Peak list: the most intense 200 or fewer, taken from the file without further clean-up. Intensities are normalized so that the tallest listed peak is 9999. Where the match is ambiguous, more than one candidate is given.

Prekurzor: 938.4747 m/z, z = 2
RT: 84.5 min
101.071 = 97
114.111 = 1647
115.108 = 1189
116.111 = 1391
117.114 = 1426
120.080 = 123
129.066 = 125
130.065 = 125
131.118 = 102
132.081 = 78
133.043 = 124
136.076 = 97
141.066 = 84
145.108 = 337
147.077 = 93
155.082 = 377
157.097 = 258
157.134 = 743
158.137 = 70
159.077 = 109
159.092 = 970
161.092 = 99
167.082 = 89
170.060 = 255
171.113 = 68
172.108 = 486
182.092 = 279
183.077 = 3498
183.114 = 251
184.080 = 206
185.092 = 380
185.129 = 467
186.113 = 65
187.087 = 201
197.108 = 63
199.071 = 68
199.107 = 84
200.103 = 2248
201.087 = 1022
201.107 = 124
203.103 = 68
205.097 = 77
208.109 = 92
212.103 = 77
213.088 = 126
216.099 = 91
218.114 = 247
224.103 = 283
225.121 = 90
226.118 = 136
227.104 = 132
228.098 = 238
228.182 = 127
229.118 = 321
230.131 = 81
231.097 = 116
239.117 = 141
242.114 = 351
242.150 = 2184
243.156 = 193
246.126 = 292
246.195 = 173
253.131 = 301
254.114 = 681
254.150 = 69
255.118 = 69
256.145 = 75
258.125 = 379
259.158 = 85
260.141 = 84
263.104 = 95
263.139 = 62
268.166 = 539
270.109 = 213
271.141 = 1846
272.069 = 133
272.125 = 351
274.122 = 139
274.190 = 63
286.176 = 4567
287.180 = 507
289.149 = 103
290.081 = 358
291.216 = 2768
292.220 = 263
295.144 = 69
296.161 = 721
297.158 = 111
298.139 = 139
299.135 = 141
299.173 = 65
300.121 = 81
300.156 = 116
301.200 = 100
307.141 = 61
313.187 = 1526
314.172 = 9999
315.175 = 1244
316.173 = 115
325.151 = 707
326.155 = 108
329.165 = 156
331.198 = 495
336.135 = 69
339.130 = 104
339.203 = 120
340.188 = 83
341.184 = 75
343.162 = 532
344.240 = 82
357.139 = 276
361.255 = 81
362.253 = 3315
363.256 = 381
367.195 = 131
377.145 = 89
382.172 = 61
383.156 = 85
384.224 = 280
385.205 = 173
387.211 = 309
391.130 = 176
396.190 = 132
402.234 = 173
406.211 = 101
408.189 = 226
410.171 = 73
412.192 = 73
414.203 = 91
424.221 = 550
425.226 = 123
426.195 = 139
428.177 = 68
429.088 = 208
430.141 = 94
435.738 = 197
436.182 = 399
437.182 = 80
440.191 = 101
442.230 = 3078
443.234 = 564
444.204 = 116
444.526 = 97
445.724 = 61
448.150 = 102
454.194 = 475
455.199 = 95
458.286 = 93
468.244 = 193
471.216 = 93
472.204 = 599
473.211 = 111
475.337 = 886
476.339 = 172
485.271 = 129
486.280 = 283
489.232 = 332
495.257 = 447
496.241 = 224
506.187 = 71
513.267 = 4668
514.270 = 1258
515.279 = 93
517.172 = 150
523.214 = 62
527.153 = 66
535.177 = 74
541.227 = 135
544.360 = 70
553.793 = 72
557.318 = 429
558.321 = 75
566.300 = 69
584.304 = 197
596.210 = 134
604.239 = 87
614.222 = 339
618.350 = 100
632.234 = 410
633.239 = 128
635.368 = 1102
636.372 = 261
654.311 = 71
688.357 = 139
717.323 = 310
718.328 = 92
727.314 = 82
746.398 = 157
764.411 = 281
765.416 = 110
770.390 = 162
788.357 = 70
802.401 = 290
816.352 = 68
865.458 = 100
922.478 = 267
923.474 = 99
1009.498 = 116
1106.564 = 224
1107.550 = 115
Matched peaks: 291.216 = y1 +K[iTRAQ4plex], 362.253 = y2 +A, 475.337 = y3 +I, 635.368 = y4 +C[Carbamidomethyl], 764.411 = y5 +E, 865.458 = y6 +T, 922.478 = y7 +G, 1106.564 = y9 +PS, 201.087 = b2 +[Acetyl]-SA, 314.172 = b3 +I, 442.230 = b4 +Q, 513.267 = b5 +A, 584.304 = b6 +A, 770.390 = b7 +W, 274.190 = y1-NH3, 344.240 = y2-H2O, 746.398 = y5-H2O, 183.077 = b2-H2O, 296.161 = b3-H2O, 424.221 = b4-H2O, 495.257 = b5-H2O, 496.241 = b5-NH3, 566.300 = b6-H2O, 286.176 = a3, 485.271 = a5, 141.066 = internal GT-H2O, 157.097 = internal PS-CO, 157.134 = internal AI-CO, 159.077 = internal GT, 167.082 = internal PS-H2O, 172.108 = internal QA-CO, 185.092 = internal PS, 185.129 = internal AI, 200.103 = internal QA, 203.103 = internal TE-CO, 213.088 = internal TE-H2O, 224.103 = internal PSG-H2O, 230.131 = internal AW-CO, 231.097 = internal TE, 242.114 = internal PSG, 242.150 = internal IQ, 246.126 = internal C[Carbamidomethyl]I-CO, 258.125 = internal AW, 271.141 = internal QAA, 272.069 = internal EC[Carbamidomethyl]-H2O, 274.122 = internal C[Carbamidomethyl]I, 290.081 = internal EC[Carbamidomethyl], 313.187 = internal AIQ, 343.162 = internal PSGT, 384.224 = internal AIQA, 391.130 = internal TEC[Carbamidomethyl], 448.150 = internal GTEC[Carbamidomethyl], 472.204 = internal PSGTE, 632.234 = internal PSGTEC[Carbamidomethyl], 101.071 = imm Q, 133.043 = imm C(cam), 159.092 = imm W, 114.111 = reporter ion, 115.108 = reporter ion, 116.111 = reporter ion, 117.114 = reporter ion, 158.137 = internal AI-CO isotope, 184.080 = b2-H2O isotope, 201.107 = internal QA isotope, 243.156 = internal IQ isotope, 287.180 = a3 isotope, 292.220 = y1 isotope, 315.175 = b3 isotope, 363.256 = y2 isotope, 425.226 = b4-H2O isotope, 443.234 = b4 isotope, 473.211 = internal PSGTE isotope, 476.339 = y3 isotope, 514.270 = b5 isotope, 633.239 = internal PSGTEC[Carbamidomethyl] isotope, 636.372 = y4 isotope, 765.416 = y5 isotope, 923.474 = y7 isotope
Peptide: [Acetyl]-SAIQAAWPSGTEC[Carbamidomethyl]IAK[iTRAQ4plex], very strong
Mods: acetylation on the N-terminus, carbamidomethylation on C13 and an iTRAQ 4-plex tag on K16; Calculated mass: 1874.9318 Da; Error: +1.6 ppm; Matched intensity: 78%; From protein: Tyrosine-protein kinase CSK (CSK, P41240); Protein positions: 2-17; Observed mass: 1874.935 Da

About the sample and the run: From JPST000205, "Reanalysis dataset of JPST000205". The sample was sourced from Homo sapiens. Experimental condition: strain: HCT116; material: cells; health: colorectal cancer; itraq mix: metastatic clone (116, 117) vs non-metastatic parent clone (114, 115). Digested with trypsin. Instrument of acquisition: LTQ Orbitrap Velos.